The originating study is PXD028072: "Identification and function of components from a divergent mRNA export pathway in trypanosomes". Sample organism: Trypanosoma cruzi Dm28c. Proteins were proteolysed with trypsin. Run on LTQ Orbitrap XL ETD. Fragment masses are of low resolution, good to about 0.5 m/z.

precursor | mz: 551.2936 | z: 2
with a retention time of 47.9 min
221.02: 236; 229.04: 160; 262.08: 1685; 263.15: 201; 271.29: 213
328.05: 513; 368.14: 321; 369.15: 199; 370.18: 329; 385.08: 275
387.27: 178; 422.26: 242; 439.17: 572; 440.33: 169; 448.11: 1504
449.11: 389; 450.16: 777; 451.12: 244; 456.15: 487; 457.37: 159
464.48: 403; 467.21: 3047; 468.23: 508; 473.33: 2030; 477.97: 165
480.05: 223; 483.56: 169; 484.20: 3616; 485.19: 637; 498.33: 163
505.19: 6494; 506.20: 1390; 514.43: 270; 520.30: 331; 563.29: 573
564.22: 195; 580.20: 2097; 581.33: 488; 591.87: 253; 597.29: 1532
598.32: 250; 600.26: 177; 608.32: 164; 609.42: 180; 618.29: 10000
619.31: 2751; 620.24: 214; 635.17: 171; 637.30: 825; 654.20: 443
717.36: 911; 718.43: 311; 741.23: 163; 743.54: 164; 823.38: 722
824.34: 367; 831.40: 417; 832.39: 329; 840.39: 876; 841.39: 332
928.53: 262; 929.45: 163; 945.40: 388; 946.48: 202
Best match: GVNNVLGWSR (99%)
PTMs: none
Precursor mass error: -0.0 ppm
Matched intensity: 83%
Backbone bonds with an ion: 7 of 9
Observed mass: 1100.573 Da
Stretches of unproven order: G1-V2, S9-R10
Fragment annotation:
618.29,y5
505.19,y4
484.20,b5
467.21,b5-NH3
619.31,y5 13C
580.20,b6-NH3
473.33,y8(2+)
262.08,y2
597.29,b6
448.11,y3
506.20,y4 13C
717.36,y6
840.39,b8
637.30,b7-NH3
823.38,b8-NH3
485.19,b5 13C
468.23,b5-NH3 13C
581.33,b6-NH3 13C
654.20,b7
831.40,y7
449.11,y3 13C
945.40,y8
824.34,b8-NH3 13C
841.39,b8 13C
368.14,b4-NH3
718.43,y6 13C
385.08,b4
598.32,b6 13C
946.48,y8 13C